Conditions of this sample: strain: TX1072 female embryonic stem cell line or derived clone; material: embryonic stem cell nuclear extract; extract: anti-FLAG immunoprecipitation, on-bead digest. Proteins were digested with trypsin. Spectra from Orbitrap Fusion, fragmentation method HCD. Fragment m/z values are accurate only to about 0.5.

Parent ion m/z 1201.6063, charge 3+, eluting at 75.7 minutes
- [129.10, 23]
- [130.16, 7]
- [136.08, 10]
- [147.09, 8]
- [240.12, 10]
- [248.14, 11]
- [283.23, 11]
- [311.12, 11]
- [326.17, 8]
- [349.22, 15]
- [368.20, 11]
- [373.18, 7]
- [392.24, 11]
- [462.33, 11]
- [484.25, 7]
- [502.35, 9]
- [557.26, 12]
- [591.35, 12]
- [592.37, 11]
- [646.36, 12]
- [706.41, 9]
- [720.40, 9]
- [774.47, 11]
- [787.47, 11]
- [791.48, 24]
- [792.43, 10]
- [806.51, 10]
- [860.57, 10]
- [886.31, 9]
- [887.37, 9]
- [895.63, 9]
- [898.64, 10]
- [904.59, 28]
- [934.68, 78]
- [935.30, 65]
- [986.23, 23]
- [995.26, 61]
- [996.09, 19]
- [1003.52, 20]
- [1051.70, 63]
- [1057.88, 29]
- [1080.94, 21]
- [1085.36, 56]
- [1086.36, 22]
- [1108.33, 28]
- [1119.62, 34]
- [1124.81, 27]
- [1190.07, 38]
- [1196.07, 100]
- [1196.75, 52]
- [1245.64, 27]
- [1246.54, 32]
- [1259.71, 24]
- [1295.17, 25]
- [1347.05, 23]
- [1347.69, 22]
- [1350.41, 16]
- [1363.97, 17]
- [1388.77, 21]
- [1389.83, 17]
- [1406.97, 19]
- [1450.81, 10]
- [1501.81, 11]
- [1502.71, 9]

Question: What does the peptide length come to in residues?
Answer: 34 amino acid residues.

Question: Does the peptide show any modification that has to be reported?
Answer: The answer is no.

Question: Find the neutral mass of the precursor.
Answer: The value is 3601.797 Da, the product of (m/z − 1.00728) and 3.

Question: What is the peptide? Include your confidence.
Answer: NTQGTTTSSHTSASADIEKAILEQQVLAEELTTK
Probability correct: 99%
Other candidates: none

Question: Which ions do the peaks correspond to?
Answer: 147.09 = y1, 248.14 = y2, 349.22 = y3, 462.33 = y4, 591.35 = y5, 720.40 = y6, 791.48 = y7, 904.59 = y8, 1003.52 = y9, 1259.71 = y11, 1388.77 = y12, 1501.81 = y13, 1295.17 = y24 2+, 895.63 = b18 2+, 995.26 = b20 2+, 1051.70 = b21 2+, 1108.33 = b22 2+, 1350.41 = b26 2+, 1119.62 = b32 3+, 326.17 = b3-H2O, 484.25 = b5-H2O, 986.23 = b20-H2O 2+, 373.18 = a4, 502.35 = b5 or y9 2+, 1406.97 = y26 2+ or b27 2+, 792.43 = y7 13C, 1389.83 = y12 13C, 1502.71 = y13 13C

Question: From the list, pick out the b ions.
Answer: b18, b20, b21, b22, b26 and b32.